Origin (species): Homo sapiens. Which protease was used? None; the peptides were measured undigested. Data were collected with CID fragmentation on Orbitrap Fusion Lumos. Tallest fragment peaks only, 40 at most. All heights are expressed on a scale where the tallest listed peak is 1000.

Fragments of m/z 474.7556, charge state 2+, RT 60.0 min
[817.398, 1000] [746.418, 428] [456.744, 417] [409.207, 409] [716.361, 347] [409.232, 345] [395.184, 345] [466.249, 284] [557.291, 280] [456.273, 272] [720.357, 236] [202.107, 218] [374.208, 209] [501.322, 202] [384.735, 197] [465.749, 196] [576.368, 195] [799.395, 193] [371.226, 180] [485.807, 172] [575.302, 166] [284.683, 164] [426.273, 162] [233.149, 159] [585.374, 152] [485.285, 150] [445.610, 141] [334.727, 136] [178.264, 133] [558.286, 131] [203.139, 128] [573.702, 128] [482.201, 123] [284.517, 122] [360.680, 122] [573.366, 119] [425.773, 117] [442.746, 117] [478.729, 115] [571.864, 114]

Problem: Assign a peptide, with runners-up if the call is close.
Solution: LPYPSSATL, probability 98%

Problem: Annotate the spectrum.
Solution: 233.149 y2, 374.208 b3, 465.749 precursor-H2O^2, 466.249 precursor-NH3^2, 557.291 y6-H2O, 558.286 b5, 575.302 y6, 716.361 b7, 720.357 y7-H2O, 799.395 b8-H2O, 817.398 b8

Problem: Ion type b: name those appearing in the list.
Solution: b3, b5, b7 and b8.